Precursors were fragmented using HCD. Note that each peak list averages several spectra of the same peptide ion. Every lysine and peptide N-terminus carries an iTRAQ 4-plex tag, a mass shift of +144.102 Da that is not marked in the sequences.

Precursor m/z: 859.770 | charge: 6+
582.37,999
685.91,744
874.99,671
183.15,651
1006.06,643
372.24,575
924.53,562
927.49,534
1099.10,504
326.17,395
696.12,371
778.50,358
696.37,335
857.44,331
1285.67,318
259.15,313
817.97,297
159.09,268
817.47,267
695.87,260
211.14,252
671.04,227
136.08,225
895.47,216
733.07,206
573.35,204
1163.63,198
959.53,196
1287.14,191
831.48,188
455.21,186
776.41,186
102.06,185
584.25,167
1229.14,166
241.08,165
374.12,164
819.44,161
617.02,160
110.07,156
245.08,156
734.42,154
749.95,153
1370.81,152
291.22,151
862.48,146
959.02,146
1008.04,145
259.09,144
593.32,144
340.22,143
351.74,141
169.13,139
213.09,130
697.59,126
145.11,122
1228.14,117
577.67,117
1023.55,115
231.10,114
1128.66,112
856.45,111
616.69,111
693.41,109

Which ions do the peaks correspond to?
102.06 -> immonium E, 136.08 -> immonium Y, 145.11 -> whole tag, 159.09 -> immonium W, 183.15 -> internal-LP-CO, 211.14 -> internal-LP, 213.09 -> internal-ET-H2O, 231.10 -> internal-ET, 241.08 -> internal-EE-H2O, 245.08 -> internal-DE, 259.09 -> internal-EE, 259.15 -> b1, 291.22 -> y1, 326.17 -> internal-PLD, 351.74 -> y5^2, 372.24 -> b2, 374.12 -> internal-DEE, 455.21 -> internal-PLDE, 573.35 -> b9^2, 582.37 -> b4, 584.25 -> internal-PLDEE, 593.32 -> internal-PNRPQ, 616.69 -> y15^3, 617.02 -> y15^3 13C, 671.04 -> y16^3, 685.91 -> b11^2, 693.41 -> y11^2, 733.07 -> y17^3, 749.95 -> y12^2, 778.50 -> b6, 817.47 -> b14-H3PO4^2, 817.97 -> b14-H3PO4^2 13C, 831.48 -> y13^2, 857.44 -> y20^3, 874.99 -> y14^2, 924.53 -> y15^2, 927.49 -> y22^3, 959.02 -> b17-H3PO4^2, 959.53 -> b17-H3PO4^2 13C, 1006.06 -> y16^2, 1023.55 -> b18-H3PO4^2, 1099.10 -> y17^2, 1128.66 -> y9, 1163.63 -> y18^2, 1228.14 -> y19^2, 1285.67 -> y20^2, 1370.81 -> b11

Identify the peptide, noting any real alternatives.
NLPLPVPNRPQPPS(ph)PGEEETPLDEEWYVSYITRPEAEAALRK (0.98)

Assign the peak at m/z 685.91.
Assignment for m/z 685.91: b11^2, i.e. the first 11 residues (NLPLPVPNRPQ), charge 2+.

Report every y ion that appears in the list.
y1, y5, y9, y11, y12, y13, y14, y15, y16, y17, y18, y19, y20 and y22.

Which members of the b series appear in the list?
b1, b2, b4, b6, b9 and b11.

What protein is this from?
Lymphocyte cytosolic protein 2 (Lcp2, Q60787), residues 397 to 438.